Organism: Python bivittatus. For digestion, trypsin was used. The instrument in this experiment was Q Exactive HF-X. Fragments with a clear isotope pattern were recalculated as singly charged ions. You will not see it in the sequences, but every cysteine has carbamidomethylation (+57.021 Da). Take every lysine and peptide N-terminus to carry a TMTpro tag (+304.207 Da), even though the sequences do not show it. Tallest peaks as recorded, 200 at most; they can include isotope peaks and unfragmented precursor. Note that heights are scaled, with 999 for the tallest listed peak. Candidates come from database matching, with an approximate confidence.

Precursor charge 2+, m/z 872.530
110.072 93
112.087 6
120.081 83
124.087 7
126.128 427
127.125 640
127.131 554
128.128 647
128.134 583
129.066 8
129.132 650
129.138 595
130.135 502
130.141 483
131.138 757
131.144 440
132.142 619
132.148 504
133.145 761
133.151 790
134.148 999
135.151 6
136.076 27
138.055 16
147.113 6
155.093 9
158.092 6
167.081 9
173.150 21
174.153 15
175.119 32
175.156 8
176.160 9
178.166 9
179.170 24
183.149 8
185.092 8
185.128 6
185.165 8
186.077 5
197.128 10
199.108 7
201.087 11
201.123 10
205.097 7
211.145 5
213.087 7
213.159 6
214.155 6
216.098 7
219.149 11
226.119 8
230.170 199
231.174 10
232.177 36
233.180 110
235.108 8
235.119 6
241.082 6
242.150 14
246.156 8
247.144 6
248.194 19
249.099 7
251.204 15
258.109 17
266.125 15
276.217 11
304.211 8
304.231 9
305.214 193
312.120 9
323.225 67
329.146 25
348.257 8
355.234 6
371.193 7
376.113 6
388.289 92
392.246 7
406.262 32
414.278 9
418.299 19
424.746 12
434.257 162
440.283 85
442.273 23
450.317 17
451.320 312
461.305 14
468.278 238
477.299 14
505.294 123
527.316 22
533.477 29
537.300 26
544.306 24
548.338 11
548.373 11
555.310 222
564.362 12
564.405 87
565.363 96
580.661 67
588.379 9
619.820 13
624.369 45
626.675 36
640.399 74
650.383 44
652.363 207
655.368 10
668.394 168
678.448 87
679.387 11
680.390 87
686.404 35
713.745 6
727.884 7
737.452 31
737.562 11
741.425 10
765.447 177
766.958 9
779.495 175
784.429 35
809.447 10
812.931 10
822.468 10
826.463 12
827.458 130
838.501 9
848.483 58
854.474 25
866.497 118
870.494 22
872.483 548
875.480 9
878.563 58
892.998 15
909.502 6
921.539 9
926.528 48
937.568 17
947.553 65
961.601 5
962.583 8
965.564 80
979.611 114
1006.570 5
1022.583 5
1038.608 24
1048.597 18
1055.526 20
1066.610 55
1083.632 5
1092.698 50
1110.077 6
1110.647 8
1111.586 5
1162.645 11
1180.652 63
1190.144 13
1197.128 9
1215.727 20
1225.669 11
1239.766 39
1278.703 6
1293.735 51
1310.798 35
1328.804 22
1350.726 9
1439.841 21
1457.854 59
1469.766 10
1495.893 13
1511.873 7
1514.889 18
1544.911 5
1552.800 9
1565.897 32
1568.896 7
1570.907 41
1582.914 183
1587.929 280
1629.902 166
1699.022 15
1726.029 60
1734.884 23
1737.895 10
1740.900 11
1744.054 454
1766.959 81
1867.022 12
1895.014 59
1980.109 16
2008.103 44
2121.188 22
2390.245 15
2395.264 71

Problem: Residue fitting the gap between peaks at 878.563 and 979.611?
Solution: Peak-to-peak difference 101.048; matches threonine (T), residue mass 101.048.

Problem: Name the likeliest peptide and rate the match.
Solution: EAFITVTNLK
Probability correct: 0.99

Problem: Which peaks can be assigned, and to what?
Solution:
m/z 451.320: y1
m/z 564.405: y2
m/z 678.448: y3
m/z 779.495: y4
m/z 878.563: y5
m/z 979.611: y6
m/z 1092.698: y7
m/z 1239.766: y8
m/z 1310.798: y9
m/z 434.257: b1
m/z 505.294: b2
m/z 652.363: b3
m/z 765.447: b4
m/z 866.497: b5
m/z 965.564: b6
m/z 1066.610: b7
m/z 1180.652: b8
m/z 1293.735: b9
m/z 961.601: y6-H2O
m/z 962.583: y6-NH3
m/z 848.483: b5-H2O
m/z 947.553: b6-H2O
m/z 1048.597: b7-H2O
m/z 1162.645: b8-H2O
m/z 406.262: a1
m/z 477.299: a2
m/z 624.369: a3
m/z 737.452: a4
m/z 838.501: a5
m/z 937.568: a6
m/z 1744.054: parent
m/z 120.081: imm. F
m/z 305.214: tag ion
m/z 126.128: reporter ion
m/z 127.125: reporter ion
m/z 127.131: reporter ion
m/z 128.128: reporter ion
m/z 128.134: reporter ion
m/z 129.132: reporter ion
m/z 129.138: reporter ion
m/z 130.135: reporter ion
m/z 130.141: reporter ion
m/z 131.138: reporter ion
m/z 131.144: reporter ion
m/z 132.142: reporter ion
m/z 132.148: reporter ion
m/z 133.145: reporter ion
m/z 133.151: reporter ion
m/z 134.148: reporter ion
m/z 135.151: reporter ion